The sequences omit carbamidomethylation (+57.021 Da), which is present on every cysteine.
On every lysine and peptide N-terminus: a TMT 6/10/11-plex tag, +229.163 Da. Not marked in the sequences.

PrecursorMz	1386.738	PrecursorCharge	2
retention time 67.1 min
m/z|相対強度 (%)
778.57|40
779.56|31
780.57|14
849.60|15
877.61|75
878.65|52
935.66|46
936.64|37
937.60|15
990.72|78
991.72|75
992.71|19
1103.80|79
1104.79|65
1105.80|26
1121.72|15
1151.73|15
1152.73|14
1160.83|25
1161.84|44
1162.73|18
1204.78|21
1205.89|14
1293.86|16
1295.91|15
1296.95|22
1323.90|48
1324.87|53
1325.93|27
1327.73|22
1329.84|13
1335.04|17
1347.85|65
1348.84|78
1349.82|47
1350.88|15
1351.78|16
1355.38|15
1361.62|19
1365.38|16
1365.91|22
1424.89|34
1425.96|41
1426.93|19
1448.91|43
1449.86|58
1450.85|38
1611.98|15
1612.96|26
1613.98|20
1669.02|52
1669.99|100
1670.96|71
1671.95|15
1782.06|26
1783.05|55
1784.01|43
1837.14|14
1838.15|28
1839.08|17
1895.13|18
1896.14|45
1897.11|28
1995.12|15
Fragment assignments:
m/z 935.66: y8
m/z 1151.73: y10 +TN[Deamidated]
m/z 1347.85: y12 +PV
m/z 1448.91: y13 +T
m/z 1611.98: y14 +Y
m/z 1669.02: y15 +G
m/z 1782.06: y16 +L
m/z 1895.13: y17 +I
m/z 778.57: b5
m/z 877.61: b6 +V
m/z 990.72: b7 +I
m/z 1103.80: b8 +L
m/z 1160.83: b9 +G
m/z 1323.90: b10 +Y
m/z 1424.89: b11 +T
m/z 1837.14: b15
m/z 1329.84: y12-18
m/z 849.60: a6
m/z 1295.91: a10
m/z 878.65: b6 isotope
m/z 1104.79: b8 isotope
Proposed sequence: FSLSNVILGYTPVTN[Deamidated]ITSSIMQR at M+1 (prob. 50%); FSLSNVILGYTPVTN[Deamidated]ITSSIMQ[Deamidated]R (prob. 15%); FSLSN[Deamidated]VILGYTPVTN[Deamidated]ITSSIMQR (prob. 10%)
Neutral mass: 2771.461 Da (M+1 peak)

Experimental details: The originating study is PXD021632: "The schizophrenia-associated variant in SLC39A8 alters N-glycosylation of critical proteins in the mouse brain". Sampled organism(s): Mus musculus. Experimental condition: material: cerebral cortex; time: adult; extract: N-glycopeptides (HILIC and multi-lectin enrichment, PNGase F deglycosylated); fraction: 15. The protease here was trypsin. Setup: Orbitrap Fusion Lumos, CID. The fragment scans are low resolution (about ±0.5 m/z).